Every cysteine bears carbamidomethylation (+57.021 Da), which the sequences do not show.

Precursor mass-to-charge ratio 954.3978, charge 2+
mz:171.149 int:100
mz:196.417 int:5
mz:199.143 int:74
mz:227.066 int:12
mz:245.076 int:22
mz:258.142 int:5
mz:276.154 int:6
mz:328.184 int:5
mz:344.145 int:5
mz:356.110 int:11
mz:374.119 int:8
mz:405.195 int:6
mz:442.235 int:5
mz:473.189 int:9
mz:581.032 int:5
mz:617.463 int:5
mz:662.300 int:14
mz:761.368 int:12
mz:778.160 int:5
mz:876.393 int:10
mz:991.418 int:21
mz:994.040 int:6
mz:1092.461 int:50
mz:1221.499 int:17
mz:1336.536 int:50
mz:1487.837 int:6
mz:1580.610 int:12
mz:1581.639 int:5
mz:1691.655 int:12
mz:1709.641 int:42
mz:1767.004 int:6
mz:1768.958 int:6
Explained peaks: 276.154 is y2 +EK | 405.195 is y3 +E | 662.300 is y5 +QE | 761.368 is y6 +V | 876.393 is y7 +D | 991.418 is y8 +D | 1092.461 is y9 +T | 1221.499 is y10 +E | 1336.536 is y11 +D | 1580.610 is y13 +DE | 1709.641 is y14 +E | 199.143 is b2 +VV | 328.184 is b3 +E | 258.142 is y2-H2O | 1691.655 is y14-H2O | 171.149 is a2 | 227.066 is ED-H2O internal | 245.076 is ED internal | 344.145 is VED internal | 356.110 is EDE-H2O internal | 374.119 is EDE internal | 473.189 is VEDE internal
Candidate sequences:
#1 VVEDEDETDDVQEEEK | 0.99
Modified residues: none | Formula: C76H118N18O39 | Calculated monoisotopic mass: 1906.7804 Da | Matched intensity: 91% | Source protein: Germ layers disorganized gldi-3 (gldi-3, P46012) | Species: Caenorhabditis elegans

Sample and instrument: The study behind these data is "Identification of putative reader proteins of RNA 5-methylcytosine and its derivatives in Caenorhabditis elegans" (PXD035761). organism=Caenorhabditis elegans. Conditions of this sample: material: whole worm lysate, RNA bait pulldown; time: gravid adult; medium: NGM plates with E. coli HB101. Proteolysis: trypsin. The spectra were recorded on Q Exactive. Note that fragments of known charge are reported as if singly charged.